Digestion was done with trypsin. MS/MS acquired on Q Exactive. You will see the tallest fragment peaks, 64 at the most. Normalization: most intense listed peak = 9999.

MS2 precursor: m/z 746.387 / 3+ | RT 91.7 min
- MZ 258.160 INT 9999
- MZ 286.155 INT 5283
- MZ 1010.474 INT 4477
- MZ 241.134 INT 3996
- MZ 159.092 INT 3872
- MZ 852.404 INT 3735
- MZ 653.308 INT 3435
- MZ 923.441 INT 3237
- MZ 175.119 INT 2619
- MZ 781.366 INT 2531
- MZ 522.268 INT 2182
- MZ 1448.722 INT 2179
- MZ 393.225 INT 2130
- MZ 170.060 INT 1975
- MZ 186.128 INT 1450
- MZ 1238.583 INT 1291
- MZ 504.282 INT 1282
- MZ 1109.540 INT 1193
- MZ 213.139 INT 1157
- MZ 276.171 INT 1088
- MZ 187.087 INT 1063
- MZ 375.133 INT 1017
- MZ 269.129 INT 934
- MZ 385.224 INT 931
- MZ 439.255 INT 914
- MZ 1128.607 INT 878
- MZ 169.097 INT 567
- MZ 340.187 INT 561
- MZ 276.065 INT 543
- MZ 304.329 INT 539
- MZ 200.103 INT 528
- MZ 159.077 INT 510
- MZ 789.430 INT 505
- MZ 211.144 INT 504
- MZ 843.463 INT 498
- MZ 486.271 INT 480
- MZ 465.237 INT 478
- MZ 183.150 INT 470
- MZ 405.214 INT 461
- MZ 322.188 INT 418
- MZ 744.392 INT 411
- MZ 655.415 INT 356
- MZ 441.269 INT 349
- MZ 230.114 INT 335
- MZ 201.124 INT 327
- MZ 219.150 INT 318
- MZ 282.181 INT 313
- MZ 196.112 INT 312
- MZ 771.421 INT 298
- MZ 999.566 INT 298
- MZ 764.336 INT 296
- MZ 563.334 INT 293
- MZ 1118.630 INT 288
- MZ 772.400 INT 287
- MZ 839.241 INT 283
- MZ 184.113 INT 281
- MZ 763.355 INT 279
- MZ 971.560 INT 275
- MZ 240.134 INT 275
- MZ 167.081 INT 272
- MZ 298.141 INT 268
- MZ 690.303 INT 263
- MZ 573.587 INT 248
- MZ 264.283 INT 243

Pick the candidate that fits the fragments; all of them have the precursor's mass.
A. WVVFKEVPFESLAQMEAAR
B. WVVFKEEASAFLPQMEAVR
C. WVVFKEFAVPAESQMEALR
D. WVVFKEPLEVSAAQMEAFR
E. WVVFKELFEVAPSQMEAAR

D fits best. Matched b and y fragment ions: 5 for A, 5 for B, 5 for C, 17 for D and 5 for E.

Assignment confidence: confident, 99%
Fragment annotation:
258.160 → a2
286.155 → b2
1010.474 → y9
159.092 → immonium W
852.404 → y7
653.308 → y5
923.441 → y8
175.119 → y1
781.366 → y6
522.268 → y4
1448.722 → y13
393.225 → y3
1238.583 → y11
504.282 → internal VFKE
1109.540 → y10
276.171 → internal FK
385.224 → b3
439.255 → internal PLEV
1128.607 → b9
340.187 → internal EPL
200.103 → internal AQ
159.077 → internal SA
789.430 → b6
211.144 → internal PL
183.150 → internal PL-CO
405.214 → internal FKE
322.188 → y2
230.114 → internal SAA
771.421 → b6-H2O
999.566 → b8
764.336 → y6-NH3
772.400 → b6-NH3
763.355 → y6-H2O